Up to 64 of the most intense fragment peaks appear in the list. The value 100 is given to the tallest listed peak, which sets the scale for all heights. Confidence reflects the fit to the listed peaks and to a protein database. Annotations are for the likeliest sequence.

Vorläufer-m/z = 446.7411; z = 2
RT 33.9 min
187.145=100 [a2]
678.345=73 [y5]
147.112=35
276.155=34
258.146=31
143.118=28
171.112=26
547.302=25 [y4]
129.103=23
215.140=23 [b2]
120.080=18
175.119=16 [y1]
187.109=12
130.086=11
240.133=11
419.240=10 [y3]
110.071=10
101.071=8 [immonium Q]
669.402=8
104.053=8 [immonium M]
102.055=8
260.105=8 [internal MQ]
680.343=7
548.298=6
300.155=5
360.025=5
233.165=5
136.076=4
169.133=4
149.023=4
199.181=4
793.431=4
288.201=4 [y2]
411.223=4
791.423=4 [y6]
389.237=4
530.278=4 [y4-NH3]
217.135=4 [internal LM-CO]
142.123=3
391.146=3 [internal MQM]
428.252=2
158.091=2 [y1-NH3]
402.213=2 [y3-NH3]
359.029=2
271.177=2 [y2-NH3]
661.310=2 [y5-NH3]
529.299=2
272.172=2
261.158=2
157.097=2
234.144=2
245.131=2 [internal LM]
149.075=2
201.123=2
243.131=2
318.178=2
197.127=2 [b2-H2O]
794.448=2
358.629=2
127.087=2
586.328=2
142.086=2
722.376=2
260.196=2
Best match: TLMQMLR (confidence 0.99)
Formula: C37H69N11O10S2
Share of listed intensity explained: 46%
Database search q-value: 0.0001
Residues the ladder does not order: none

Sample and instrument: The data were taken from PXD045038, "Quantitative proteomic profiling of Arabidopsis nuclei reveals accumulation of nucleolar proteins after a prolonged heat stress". Sample organism: Arabidopsis thaliana. The study asks how heat stress changes the nuclear proteome of Arabidopsis seedlings. Nuclei were isolated from 15-day-old Col-0 seedlings at 22 °C, after 37 °C for 4 h or 24 h, and after 24 h recovery at 22 °C, with three biological replicates each, and analysed by label-free quantification. The sample: strain: Col-0; material: seedling nuclei; time: 15-day-old seedlings; medium: MS medium with 1% sucrose; extract: nuclear protein extract. The digest was prepared with trypsin. The mass spectrometer was Q Exactive Plus.